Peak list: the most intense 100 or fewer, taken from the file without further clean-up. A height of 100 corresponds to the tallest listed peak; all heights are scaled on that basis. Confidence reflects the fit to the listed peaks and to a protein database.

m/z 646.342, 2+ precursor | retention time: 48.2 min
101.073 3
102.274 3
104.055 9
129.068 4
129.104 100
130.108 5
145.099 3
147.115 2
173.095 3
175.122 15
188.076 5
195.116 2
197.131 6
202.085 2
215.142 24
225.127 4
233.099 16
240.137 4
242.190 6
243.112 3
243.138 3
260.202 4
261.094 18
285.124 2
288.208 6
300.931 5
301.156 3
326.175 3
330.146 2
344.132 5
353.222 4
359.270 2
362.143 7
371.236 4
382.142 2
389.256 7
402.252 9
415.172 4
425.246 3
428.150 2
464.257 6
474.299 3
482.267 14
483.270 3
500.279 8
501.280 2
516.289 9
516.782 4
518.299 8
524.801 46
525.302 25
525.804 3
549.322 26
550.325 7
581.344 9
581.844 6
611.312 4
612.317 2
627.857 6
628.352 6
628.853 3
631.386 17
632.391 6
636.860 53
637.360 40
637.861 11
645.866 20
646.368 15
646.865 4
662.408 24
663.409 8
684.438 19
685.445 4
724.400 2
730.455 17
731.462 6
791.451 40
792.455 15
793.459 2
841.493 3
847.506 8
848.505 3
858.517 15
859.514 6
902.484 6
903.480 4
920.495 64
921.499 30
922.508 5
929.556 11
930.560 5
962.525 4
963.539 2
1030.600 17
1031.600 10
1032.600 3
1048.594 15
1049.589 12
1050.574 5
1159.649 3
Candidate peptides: {"AGNSDYPIDVLK": "90%"}
Modified residues: none
Matched intensity: 17%
Bonds covered: 9 of 11
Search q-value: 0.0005
Protein match: Oligopeptidase F (pepF, A0A1D2KUE0)
Location: 558-569
Organism: Brochothrix thermosphacta
Residues whose order the peaks leave open: A1-G2, P7-I8
Peak identities: a(2) (101.073); b(2) (129.068); y(1)-H2O (129.104); y(1)-H2O iso1 (130.108); y(1) (147.115); y(2)-H2O (242.190); b(3) (243.112); y(2) (260.202); b(4) (330.146); y(3) (359.270); b(5)-NH3 (428.150); y(4) (474.299); y(6) (684.438); y(6) iso1 (685.445); y(7) (847.506); y(7) iso1 (848.505); y(8) (962.525)
Further peaks fit a co-eluting peptide: ELKEELFNLR/2 at m/z 645.87, with y(1) (175.122); b(2) (243.138); y(2) (288.208); b(3) (371.236); y(3) (402.252); b(4) (500.279); y(4) (549.322); y(5) (662.408); y(6) (791.451); y(7) (920.495); y(8) (1048.594)

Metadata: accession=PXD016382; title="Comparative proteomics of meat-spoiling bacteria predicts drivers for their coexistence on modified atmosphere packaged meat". Experimental condition: material: bacterial cells; medium: meat simulation medium; time: exponential growth phase. Digestion: trypsin. Fragment spectra were generated by HCD and measured on Q Exactive HF-X.